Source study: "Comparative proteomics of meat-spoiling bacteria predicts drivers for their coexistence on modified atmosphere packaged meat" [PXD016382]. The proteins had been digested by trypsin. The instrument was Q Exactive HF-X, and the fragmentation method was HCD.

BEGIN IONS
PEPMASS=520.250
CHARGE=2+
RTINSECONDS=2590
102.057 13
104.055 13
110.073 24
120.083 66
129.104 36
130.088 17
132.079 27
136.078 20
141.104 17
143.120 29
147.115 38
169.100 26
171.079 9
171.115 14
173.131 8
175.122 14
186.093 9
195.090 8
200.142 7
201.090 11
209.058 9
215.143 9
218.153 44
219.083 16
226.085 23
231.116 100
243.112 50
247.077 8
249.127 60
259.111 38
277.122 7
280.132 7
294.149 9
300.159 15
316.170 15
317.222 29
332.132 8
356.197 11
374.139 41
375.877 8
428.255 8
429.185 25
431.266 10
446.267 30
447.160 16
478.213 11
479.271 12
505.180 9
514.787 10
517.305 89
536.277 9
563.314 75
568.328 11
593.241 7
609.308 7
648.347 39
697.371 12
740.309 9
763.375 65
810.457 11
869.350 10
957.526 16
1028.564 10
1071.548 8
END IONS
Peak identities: 147.115 is y1 +K; 218.153 is y2 +A; 317.222 is y3 +V; 446.267 is y4 +E; 517.305 is y5 +A; 648.347 is y6 +M; 763.375 is y7 +D; 277.122 is b2 +EF; 129.104 is y1-H2O; 130.088 is y1-NH3; 200.142 is y2-H2O; 428.255 is y4-H2O; 259.111 is b2-H2O; 374.139 is b3-H2O; 505.180 is b4-H2O; 102.057 is a1; 249.127 is a2; 143.120 is internal VA-CO; 171.115 is internal VA; 201.090 is internal AE; 219.083 is internal DM-CO; 247.077 is internal DM; 300.159 is internal AEV; 332.132 is internal MAE; 447.160 is internal DMAE; 104.055 is Imm-M; 120.083 is Imm-F
Best match: EFDMAEVAK
Chance of being right: 99%
Other candidates: none
Modifications: none; Intensity explained: 54%; Bond coverage: 7 of 8; Protein's organism: Carnobacterium maltaromaticum; Precursor neutral mass: 1038.485 Da